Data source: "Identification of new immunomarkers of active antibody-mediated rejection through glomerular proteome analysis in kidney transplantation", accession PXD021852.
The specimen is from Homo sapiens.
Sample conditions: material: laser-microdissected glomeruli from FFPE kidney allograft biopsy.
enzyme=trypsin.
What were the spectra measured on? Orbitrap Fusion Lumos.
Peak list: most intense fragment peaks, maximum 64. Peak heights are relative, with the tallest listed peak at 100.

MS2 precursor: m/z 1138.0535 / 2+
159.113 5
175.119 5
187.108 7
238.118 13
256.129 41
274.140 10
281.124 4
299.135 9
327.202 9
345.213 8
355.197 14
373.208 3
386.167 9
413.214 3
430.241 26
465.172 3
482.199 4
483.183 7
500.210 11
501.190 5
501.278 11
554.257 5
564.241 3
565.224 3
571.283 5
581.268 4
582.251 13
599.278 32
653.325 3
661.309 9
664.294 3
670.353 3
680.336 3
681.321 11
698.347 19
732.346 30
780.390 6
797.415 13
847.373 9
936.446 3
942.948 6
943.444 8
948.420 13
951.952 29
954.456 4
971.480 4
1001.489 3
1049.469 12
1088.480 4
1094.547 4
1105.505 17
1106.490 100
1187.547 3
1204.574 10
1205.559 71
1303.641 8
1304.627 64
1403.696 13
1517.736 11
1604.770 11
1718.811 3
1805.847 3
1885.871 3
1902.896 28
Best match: VSSVPSNSNVVVGTTN[Deamidated]AC[Carbamidomethyl]APSAR (confident)
PTMs: deamidation on N16 and carbamidomethylation on C18
Chemical formula: C92H155N29O36S
Share of listed intensity explained: 79%
Backbone bonds with an ion: 19 of 22
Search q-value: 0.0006
Protein: Keratin, type II cuticular Hb6 (KRT86, O43790)
Residues: 453-475
Taxon: Homo sapiens
Neutral mass: 2274.092 Da
Order taken from the database: V1-S2, P20-A22
Labelled peaks:
ion	m/z
y1	175.119
y4	430.241
y5	501.278
y6	661.309
y7	732.346
y8	847.373
y9	948.420
y10	1049.469
y11	1106.490
y12	1205.559
y13	1304.627
y14	1403.696
y15	1517.736
y16	1604.770
y17	1718.811
y18	1805.847
y19	1902.896
y19++	951.952
y20++	1001.489
b2	187.108
b3	274.140
b4	373.208
b10	971.480
y4-NH3	413.214
y11-H2O	1088.480
y12-H2O	1187.547
y19-NH3	1885.871
y19-H2O++	942.948
y19-NH3++	943.444
b3-H2O	256.129
b4-H2O	355.197
b7-H2O	653.325
b10-NH3	954.456
a2	159.113
a4	345.213
internal PSN-H2O	281.124
internal PSN	299.135
internal PSNS	386.167
internal PSNSN	500.210
internal PSNSNV	599.278